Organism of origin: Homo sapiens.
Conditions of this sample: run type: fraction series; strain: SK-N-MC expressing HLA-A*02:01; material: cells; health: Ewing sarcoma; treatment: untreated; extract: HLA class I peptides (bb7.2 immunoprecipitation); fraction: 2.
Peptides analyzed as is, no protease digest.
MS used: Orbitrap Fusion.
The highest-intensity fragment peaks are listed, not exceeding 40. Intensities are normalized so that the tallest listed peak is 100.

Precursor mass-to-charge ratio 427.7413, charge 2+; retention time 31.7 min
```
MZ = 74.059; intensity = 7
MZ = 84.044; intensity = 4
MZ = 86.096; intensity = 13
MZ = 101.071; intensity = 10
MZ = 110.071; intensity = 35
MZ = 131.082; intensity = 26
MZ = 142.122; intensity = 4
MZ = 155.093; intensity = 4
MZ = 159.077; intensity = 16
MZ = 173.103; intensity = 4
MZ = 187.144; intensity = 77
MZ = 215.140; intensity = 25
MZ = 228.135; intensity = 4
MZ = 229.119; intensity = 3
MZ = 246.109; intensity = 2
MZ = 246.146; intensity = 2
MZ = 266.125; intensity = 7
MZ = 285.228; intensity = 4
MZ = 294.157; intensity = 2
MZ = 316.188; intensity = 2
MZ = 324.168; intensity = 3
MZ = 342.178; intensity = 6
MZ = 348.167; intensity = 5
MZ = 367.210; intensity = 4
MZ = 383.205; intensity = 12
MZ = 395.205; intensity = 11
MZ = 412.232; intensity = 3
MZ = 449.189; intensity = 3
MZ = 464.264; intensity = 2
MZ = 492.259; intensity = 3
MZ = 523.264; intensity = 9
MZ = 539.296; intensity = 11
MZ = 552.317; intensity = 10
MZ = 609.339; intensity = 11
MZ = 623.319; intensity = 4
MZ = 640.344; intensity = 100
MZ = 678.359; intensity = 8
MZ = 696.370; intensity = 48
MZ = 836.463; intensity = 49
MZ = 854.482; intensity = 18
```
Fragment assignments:
m/z 246.15: y2
m/z 383.21: y3
m/z 539.30: y5
m/z 640.34: y6
m/z 215.14: b2
m/z 316.19: b3
m/z 609.34: b6
m/z 228.14: y2-H2O
m/z 229.12: y2-NH3
m/z 464.26: y4-H2O
m/z 623.32: y6-NH3
m/z 74.06: a1
m/z 187.14: a2
m/z 131.08: int TG-CO
m/z 159.08: int TG
m/z 266.13: int HQ
m/z 294.16: int GVH
m/z 395.21: int TGVH
m/z 84.04: imm. Q-NH3
m/z 86.10: imm. L/I
m/z 101.07: imm. Q
m/z 110.07: imm. H
Sequence: TLTGVHQV
Confidence in the match: almost certain, 98%
Calculated mass: 853.4658 Da
Mass error: +2.7 ppm
Order taken from the database: T1-L2, G4-V5, Q7-V8